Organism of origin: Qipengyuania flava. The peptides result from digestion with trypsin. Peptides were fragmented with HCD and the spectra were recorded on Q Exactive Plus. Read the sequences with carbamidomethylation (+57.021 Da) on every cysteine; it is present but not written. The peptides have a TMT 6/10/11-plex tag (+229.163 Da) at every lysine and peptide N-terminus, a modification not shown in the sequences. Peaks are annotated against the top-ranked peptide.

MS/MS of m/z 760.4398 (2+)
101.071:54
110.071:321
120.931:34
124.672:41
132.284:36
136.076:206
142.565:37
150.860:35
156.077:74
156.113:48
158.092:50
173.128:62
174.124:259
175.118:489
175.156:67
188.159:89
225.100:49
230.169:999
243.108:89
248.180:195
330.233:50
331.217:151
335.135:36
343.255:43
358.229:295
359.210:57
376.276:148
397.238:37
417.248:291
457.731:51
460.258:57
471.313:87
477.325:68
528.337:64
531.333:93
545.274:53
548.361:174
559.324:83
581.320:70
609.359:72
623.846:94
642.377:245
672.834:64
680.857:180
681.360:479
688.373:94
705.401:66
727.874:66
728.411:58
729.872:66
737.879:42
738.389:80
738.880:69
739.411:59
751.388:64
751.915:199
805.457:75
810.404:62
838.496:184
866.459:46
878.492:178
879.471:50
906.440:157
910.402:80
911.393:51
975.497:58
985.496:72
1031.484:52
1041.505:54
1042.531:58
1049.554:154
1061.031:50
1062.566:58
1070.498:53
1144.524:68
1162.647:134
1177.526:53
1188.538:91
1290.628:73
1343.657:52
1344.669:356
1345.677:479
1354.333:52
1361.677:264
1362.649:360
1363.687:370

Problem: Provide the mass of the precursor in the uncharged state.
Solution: 1518.865 Da [(m/z − 1.00728) × 2].

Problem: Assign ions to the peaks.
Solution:
175.118: y1 +R
878.492: y7
1049.554: y9 +GN
1162.647: y10 +L
358.229: b1 +Q
471.313: b2 +L
528.337: b3 +G
642.377: b4 +N
838.496: b6 +PV
581.320: b8²⁺ +WH
158.092: y1-NH3
330.233: a1
751.915: precursor-NH3²⁺
101.071: imm(Q)
110.071: imm(H)
230.169: whole tag

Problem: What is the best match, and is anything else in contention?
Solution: QLGNPVWHLAR
Certainty: 0.99